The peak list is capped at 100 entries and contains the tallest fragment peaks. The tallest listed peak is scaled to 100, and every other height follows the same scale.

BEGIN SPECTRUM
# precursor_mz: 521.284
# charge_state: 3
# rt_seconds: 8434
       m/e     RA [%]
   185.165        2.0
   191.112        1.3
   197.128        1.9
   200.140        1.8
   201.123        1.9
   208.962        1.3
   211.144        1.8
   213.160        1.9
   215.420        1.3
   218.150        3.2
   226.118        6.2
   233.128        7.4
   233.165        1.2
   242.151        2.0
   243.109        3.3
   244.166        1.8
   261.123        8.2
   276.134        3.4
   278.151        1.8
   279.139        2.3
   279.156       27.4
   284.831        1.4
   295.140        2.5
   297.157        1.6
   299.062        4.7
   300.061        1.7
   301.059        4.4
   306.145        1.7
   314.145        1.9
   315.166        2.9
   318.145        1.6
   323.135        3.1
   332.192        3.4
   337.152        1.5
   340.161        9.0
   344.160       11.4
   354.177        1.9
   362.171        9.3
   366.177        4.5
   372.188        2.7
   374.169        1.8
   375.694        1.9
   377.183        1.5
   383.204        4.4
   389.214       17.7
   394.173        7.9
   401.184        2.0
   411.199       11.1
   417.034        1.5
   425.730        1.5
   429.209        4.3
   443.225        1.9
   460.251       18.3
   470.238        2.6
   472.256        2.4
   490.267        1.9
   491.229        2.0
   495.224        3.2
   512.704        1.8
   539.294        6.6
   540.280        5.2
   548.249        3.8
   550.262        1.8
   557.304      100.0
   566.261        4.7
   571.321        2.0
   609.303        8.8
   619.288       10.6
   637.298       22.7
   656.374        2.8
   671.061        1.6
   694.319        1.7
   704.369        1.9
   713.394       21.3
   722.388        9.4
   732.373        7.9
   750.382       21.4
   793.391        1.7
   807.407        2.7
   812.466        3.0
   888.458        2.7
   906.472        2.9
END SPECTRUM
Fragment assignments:
LV-CO internal	185.165
VP internal	197.128
y2-H2O	200.140
y2-NH3	201.123
LV internal	213.160
y2	218.150
PAG internal	226.118
a2	233.128
GAL internal	242.151
AGN internal	243.109
b2	261.123
FGA internal	276.134
y6++	279.156
TFG internal	306.145
AGNA internal	314.145
y3-NH3	315.166
y3	332.192
PAGN internal	340.161
b3-H2O	344.160
b3	362.171
y4-NH3	372.188
TFGA internal	377.183
y4	389.214
PAGNA internal	411.199
y5-NH3	443.225
y5	460.251
b4-H2O	491.229
y6-NH3	540.280
b5-H2O	548.249
y6	557.304
b5	566.261
a6	609.303
b6-H2O	619.288
b6	637.298
y7	656.374
y8	713.394
a7	722.388
b7-H2O	732.373
b7	750.382
y9	812.466
b9-H2O	888.458
b9	906.472
Best candidate: PYTFGALVGVPAGNAK, 99%
Mods: none
Chemical formula: C73H112N18O20
Theoretical neutral mass: 1560.8300 Da
Intensity explained: 80%
Cleavages seen: 12 of 15
Source protein: Uncharacterized protein (CT1804, Q8KBI3)
Position in protein: 258-273
Termini: one end was not made by the enzyme
Order taken from the database: P1-Y2, F4-G5, A15-K16

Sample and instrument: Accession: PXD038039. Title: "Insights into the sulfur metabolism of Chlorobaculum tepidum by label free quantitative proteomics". Taxon: Chlorobaculum tepidum TLS. The sample: material: whole cell lysate; time: 40 hours post incubation. The sample was digested using trypsin. Fragmented by HCD.